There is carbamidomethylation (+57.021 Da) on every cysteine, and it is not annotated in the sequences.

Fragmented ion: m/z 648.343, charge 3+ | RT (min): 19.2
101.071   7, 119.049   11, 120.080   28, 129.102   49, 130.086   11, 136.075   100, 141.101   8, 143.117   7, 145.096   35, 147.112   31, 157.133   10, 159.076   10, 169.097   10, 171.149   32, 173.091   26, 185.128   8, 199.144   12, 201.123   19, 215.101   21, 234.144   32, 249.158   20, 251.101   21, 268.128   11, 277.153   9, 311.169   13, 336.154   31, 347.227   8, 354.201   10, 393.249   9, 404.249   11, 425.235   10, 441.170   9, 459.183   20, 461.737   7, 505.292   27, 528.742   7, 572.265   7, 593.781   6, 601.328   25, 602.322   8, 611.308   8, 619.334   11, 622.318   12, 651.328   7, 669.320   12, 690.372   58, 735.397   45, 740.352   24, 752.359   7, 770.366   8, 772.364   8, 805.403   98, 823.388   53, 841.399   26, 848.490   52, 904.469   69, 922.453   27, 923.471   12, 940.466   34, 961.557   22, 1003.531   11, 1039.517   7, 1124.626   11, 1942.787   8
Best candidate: APIE[Methyl]WETVVVDANTGISK 0.85
PTMs: methylation on E4 | Formula: C87H139N21O29 | Bonds covered: 15 of 17 | From protein: Isocitrate dehydrogenase [NAD] regulatory subunit A, mitochondrial (idhA, Q55BI2) | Observed mass: 1942.007 Da | Order not shown by the fragments: A1-P2, I3-E4
Peaks accounted for:
129.102 y1-H2O
130.086 y1-NH3
141.101 a2
147.112 y1
159.076 internal TG
169.097 b2
171.149 internal VV-CO
199.144 internal VV
201.123 internal TV
215.101 internal VD
234.144 y2
347.227 y3
354.201 internal PIE[Methyl]
404.249 y4
425.235 b4
441.170 internal E[Methyl]WE-H2O
459.183 internal E[Methyl]WE
505.292 y5
572.265 internal IE[Methyl]WE
601.328 y6-H2O
602.322 y12^2
611.308 b5
619.334 y6
669.320 internal PIE[Methyl]WE
690.372 y7
740.352 b6
770.366 internal PIE[Methyl]WET
805.403 y8
823.388 b7-H2O
841.399 b7
904.469 y9
922.453 b8-H2O
940.466 b8
1003.531 y10
1039.517 b9

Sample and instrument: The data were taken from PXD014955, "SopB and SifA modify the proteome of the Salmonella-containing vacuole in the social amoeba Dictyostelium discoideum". The study covers Dictyostelium discoideum and Salmonella enterica subsp. enterica serovar Typhimurium str. 14028S. Protein digestion was performed with trypsin. MS instrument: Q Exactive | fragmentation: HCD.